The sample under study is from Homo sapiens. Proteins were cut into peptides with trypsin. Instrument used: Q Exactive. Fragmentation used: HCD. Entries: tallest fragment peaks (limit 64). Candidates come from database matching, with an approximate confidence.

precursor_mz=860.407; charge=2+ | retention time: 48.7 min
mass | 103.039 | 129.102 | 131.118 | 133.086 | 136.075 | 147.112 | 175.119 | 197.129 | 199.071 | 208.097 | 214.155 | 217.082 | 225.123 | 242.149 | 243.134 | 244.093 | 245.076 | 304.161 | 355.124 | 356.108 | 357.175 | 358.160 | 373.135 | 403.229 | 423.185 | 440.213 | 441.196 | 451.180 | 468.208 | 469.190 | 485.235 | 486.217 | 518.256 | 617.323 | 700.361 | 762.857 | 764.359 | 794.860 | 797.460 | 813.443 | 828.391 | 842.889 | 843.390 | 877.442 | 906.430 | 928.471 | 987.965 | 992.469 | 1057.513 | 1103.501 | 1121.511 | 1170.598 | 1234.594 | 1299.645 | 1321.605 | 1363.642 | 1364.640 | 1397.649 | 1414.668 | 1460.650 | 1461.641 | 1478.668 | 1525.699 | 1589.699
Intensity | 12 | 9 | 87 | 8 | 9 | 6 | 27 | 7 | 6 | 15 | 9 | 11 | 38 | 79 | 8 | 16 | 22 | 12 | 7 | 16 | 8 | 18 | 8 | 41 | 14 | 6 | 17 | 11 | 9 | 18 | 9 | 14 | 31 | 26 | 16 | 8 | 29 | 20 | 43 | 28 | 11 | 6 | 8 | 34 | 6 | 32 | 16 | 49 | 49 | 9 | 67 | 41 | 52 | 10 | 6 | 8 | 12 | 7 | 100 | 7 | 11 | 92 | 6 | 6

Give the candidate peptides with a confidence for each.
1. LQN(deam)EIEDLM(ox)VDVER (99%)

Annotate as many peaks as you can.
175.119  y1
214.155  a2
217.082  N(deam)E-CO internal
225.123  b2-NH3
242.149  b2
243.134  EI internal
244.093  QN(deam) internal
245.076  N(deam)E internal
304.161  y2
355.124  QN(deam)E-H2O internal
357.175  b3
358.160  N(deam)EI internal
373.135  QN(deam)E internal
403.229  y3
468.208  b4-H2O
469.190  b4-NH3
486.217  b4
518.256  y4
617.323  y5
700.361  y6-CH4SO
764.359  y6
794.860  y13-H2O²⁺
813.443  y7-CH4SO
877.442  y7
928.471  y8-CH4SO
992.469  y8
1057.513  y9-CH4SO
1121.511  y9
1170.598  y10-CH4SO
1234.594  y10
1299.645  y11-CH4SO
1363.642  y11
1364.640  y11+i
1414.668  y12-CH4SO
1460.650  y12-H2O
1461.641  y12-NH3
1478.668  y12
1589.699  y13-NH3

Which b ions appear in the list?
b2, b3 and b4.

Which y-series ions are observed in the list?
y1, y2, y3, y4, y5, y6, y7, y8, y9, y10, y11 and y12.

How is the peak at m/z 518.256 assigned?
That peak, m/z 518.256, is y4: the last 4 residues (DVER), charge 1+.